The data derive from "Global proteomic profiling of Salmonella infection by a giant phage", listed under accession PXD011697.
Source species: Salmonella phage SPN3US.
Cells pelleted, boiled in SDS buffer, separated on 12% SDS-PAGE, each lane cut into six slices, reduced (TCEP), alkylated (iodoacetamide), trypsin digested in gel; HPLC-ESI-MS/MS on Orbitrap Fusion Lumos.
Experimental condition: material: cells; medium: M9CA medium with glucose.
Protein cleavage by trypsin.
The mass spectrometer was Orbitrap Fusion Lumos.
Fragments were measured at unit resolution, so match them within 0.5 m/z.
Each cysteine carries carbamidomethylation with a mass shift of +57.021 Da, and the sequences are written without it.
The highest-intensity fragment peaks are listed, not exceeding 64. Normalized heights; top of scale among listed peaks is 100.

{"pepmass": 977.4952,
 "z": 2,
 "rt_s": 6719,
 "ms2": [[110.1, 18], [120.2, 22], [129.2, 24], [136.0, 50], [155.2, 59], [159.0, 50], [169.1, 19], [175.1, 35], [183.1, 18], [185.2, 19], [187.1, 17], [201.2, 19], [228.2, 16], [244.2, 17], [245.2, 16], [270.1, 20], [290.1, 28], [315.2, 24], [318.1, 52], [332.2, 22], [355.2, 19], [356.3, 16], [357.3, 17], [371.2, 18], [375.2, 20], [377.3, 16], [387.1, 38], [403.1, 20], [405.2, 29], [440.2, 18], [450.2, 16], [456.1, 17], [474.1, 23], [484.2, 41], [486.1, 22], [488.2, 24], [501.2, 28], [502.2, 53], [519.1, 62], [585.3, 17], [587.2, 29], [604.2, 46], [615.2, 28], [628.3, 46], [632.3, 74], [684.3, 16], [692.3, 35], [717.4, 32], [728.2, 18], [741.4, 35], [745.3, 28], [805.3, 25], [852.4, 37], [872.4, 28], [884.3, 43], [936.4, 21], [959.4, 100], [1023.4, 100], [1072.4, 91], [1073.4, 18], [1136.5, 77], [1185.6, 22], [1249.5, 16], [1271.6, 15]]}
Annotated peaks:
mz,ion
136.0,Imm-Y
159.0,a2
169.1,b2-H2O
175.1,y1
187.1,b2
375.2,y3
486.1,b5-H2O
488.2,y4
692.3,y6
805.3,y7
884.3,y16 2+
936.4,y8
1023.4,y9
1136.5,y10
1249.5,y11
Top candidate: SVPGYSNIISMIGM[+15.9949]LAER
Certainty: 99%
Other possibilities: none in contention
Molecular formula: C84H140N22O27S2
Calculated monoisotopic mass: 1952.9700 Da
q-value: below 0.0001
Observed mass: 1952.976 Da